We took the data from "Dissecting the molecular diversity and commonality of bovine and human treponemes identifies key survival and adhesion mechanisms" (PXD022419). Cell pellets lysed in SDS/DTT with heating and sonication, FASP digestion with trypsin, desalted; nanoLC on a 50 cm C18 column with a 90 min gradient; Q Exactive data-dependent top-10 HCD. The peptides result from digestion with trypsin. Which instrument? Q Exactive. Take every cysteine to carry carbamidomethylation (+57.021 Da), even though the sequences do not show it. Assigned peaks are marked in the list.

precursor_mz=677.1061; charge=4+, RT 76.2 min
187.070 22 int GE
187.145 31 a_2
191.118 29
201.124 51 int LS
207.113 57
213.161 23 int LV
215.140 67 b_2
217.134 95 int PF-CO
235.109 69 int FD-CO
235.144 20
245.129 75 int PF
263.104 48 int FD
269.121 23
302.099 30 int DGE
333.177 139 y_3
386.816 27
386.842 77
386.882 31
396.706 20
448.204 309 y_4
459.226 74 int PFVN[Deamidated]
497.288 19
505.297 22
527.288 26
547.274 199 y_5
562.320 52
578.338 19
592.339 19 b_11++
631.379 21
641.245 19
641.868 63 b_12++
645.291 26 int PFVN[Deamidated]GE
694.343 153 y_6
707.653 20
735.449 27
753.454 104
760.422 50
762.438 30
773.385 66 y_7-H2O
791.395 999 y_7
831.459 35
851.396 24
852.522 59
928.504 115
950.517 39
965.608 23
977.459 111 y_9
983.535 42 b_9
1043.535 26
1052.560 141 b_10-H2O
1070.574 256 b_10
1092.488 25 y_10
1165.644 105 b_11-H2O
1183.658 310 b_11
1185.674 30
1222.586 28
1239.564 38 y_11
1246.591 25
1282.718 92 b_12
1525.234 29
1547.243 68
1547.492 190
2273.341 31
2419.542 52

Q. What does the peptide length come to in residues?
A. The peptide has 25 residues.

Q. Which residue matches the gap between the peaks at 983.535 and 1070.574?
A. Observed 87.039, residue mass 87.032, matched to serine (S).

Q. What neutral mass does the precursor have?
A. Mass (neutral) 2704.395 Da, computed as (m/z − 1.00728) × 4.

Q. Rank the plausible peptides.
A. {"ITSEPVKDLSLVLAFDGEPFVN[Deamidated]GEK": 0.99}

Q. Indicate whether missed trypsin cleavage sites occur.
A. Yes; the enzyme missed 1, after K7.